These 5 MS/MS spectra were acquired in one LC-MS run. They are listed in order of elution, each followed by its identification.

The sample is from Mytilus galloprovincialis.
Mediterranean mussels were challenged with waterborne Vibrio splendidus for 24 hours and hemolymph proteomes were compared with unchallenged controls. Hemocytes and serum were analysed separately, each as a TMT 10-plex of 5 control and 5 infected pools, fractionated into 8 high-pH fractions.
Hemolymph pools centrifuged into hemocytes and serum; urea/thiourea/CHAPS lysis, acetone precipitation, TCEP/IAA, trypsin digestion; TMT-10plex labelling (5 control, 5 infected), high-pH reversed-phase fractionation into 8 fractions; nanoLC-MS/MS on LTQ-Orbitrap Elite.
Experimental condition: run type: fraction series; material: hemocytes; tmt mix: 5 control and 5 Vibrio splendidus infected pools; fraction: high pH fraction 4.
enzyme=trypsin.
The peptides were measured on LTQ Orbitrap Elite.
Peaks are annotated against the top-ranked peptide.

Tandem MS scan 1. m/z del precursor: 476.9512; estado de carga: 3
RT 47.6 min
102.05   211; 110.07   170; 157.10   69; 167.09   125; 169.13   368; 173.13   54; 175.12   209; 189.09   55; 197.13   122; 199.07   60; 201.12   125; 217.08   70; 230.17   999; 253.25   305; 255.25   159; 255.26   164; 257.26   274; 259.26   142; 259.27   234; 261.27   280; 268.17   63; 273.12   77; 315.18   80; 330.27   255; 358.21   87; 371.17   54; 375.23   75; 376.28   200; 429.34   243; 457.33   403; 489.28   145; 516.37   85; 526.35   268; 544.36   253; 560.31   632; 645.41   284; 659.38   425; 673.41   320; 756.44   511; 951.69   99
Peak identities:
230.17 intact tag
560.31 y5
756.44 y7
659.38 y6
457.33 b2
169.13 PV-CO internal
673.41 b4
645.41 a4
526.35 b3-H2O
330.27 a1
544.36 b3
429.34 a2
102.05 imm. E
175.12 y1
489.28 y4
201.12 SL internal
197.13 PV internal
358.21 y3-NH3
516.37 a3
273.12 ANS internal
375.23 y3
217.08 SE internal
268.17 PVA internal
199.07 SE-H2O internal
189.09 SE-CO internal
173.13 SL-CO internal
Best match: K(tmt)VSEPVANSLR
Confidence in the match: near certain
Intensity explained: 73%; Cleavages seen: 8 of 10; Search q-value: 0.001; Residues the ladder does not order: K1-V2, S9-L10

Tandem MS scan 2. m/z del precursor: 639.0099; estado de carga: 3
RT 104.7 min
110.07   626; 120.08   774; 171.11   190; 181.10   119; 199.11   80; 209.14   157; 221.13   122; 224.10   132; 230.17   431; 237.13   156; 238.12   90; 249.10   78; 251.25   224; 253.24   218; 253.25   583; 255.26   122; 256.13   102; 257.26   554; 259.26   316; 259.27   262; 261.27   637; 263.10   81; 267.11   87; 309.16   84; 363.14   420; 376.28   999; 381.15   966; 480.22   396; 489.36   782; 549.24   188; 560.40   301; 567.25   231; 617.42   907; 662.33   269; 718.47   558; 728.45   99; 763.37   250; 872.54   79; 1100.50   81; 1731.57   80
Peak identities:
376.28 y1
381.15 b3
617.42 y4
489.36 y2
120.08 imm. F
110.07 imm. H
718.47 y5
230.17 intact tag
363.14 b3-H2O
480.22 b4
560.40 y3
662.33 b6-H2O
763.37 b7-H2O
567.25 b5
171.11 PT-CO internal
549.24 b5-H2O
209.14 HV-CO internal
237.13 HV internal
181.10 PT-H2O internal
256.13 GPT internal
238.12 GPT-H2O internal
267.11 EH internal
1100.50 b10
263.10 FD internal
199.11 PT internal
872.54 y7
249.10 EH-H2O internal
Best match: NEHVSLTFDGPTGALK(tmt)
Confidence in the match: near certain
Intensity explained: 73%; Cleavages seen: 10 of 15; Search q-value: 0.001; Protein: Alpha-mannosidase (MGAL_10B028265, A0A8B6FCA2); Protein positions: 481-496; Organism: Mytilus galloprovincialis; Residues the ladder does not order: N1-H3, L6-D9

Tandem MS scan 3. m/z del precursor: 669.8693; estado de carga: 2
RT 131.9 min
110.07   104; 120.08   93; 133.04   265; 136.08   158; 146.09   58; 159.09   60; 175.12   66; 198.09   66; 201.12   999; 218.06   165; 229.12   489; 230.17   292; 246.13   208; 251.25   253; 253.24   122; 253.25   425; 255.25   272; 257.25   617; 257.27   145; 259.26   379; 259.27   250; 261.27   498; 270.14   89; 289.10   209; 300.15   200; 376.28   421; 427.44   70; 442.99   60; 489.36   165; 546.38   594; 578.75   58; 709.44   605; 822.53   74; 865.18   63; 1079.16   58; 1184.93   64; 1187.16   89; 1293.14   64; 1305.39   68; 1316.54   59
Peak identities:
201.12 a2
709.44 y4
546.38 y3
229.12 b2
376.28 y1
230.17 intact tag
133.04 imm. C(cam)
289.10 AGC(cam) internal
300.15 b3
218.06 GC(cam) internal
489.36 y2
136.08 imm. Y
822.53 y5
Best match: DLAGC(cam)IYGLK(tmt)
Confidence in the match: near certain
Intensity explained: 52%; Cleavages seen: 7 of 9; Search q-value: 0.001; Residues the ladder does not order: D1-L2, G4-C5

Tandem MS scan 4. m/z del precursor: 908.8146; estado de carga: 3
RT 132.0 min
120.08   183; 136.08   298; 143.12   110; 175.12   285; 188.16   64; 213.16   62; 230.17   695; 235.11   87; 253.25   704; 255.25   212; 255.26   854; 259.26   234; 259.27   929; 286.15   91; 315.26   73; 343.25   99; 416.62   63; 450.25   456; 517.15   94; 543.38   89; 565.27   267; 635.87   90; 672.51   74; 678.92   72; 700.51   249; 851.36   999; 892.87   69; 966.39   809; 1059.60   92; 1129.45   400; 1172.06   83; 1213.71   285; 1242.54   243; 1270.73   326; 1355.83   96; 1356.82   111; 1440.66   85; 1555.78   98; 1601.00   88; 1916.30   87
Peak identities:
851.36 y7
966.39 y8
230.17 intact tag
450.25 y3
1129.45 y9
1270.73 b8
136.08 imm. Y
175.12 y1
1213.71 b7
565.27 y4
700.51 b2
1242.54 y10
120.08 imm. F
343.25 b1
286.15 y2-NH3
635.87 b8++
672.51 a2
315.26 a1
213.16 LV internal
Best match: (tmt)-LK(tmt)PEATDGLVLYN(deam)GNDDFQR
Confidence in the match: near certain
Intensity explained: 58%; Cleavages seen: 11 of 19; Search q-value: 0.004; Protein: Heparan sulfate proteoglycan 2 (Perlecan) (MGAL_10B066868, A0A8B6E7A6); Protein positions: 1006-1025; Organism: Mytilus galloprovincialis; Residues the ladder does not order: P3-D7, L9-V10, G14-D16, F18-Q19

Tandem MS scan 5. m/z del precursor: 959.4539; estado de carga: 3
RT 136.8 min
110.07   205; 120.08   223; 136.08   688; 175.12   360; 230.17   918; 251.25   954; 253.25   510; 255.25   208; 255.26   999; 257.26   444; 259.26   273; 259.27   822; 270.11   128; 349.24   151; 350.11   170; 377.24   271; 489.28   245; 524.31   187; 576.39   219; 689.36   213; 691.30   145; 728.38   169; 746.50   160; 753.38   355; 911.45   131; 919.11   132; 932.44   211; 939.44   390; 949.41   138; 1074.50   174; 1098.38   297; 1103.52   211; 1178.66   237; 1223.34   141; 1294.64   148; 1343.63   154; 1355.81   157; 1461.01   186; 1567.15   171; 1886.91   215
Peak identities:
230.17 intact tag
136.08 imm. Y
939.44 b6
175.12 y1
753.38 b4
377.24 b1
489.28 y4
120.08 imm. F
689.36 y6
932.44 y8
524.31 b2
1343.63 b9
349.24 a1
911.45 a6
Best match: (tmt)-FFNN(deam)GEYIQAVC(cam)DRNEAENISR
Confidence in the match: very likely
Intensity explained: 37%; Cleavages seen: 9 of 21; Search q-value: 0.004; Protein: Alpha-1,4 glucan phosphorylase (MGAL_10B047227, A0A8B6CW94); Protein positions: 258-279; Organism: Mytilus galloprovincialis; Residues the ladder does not order: N3-N4, G5-E6, Y7-Q9, A10-R14, N15-E16, A17-E18, N19-S21